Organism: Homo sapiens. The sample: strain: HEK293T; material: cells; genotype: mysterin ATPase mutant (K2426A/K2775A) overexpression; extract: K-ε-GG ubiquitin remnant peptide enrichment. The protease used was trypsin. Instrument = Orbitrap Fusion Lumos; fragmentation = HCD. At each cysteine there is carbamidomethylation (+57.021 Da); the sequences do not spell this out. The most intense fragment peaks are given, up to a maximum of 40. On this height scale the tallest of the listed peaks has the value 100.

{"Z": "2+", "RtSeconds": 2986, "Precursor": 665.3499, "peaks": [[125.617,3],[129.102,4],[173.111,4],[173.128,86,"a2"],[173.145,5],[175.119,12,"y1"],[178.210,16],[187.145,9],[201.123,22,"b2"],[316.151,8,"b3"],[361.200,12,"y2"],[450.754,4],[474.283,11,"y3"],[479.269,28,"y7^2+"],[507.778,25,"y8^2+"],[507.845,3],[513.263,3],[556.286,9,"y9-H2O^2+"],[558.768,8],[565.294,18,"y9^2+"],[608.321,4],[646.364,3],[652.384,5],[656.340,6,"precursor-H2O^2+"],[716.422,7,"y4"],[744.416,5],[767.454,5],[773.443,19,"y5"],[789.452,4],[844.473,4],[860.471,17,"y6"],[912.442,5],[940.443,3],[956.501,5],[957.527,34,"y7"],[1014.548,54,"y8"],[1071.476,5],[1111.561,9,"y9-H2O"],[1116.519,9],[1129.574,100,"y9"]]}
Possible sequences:
  TVDGPSGK[GG]LWR | secure
Modifications: a diglycine remnant of ubiquitin on K8
Elemental formula: C58H92N18O18
Calculated monoisotopic mass: 1328.6837 Da
Intensity explained: 81%
Cleavages seen: 9 of 10
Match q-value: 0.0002
Source protein: Glyceraldehyde-3-phosphate dehydrogenase (GAPDH, P04406)
Residues: 187-197
Protein's organism: Homo sapiens
Observed mass: 1328.685 Da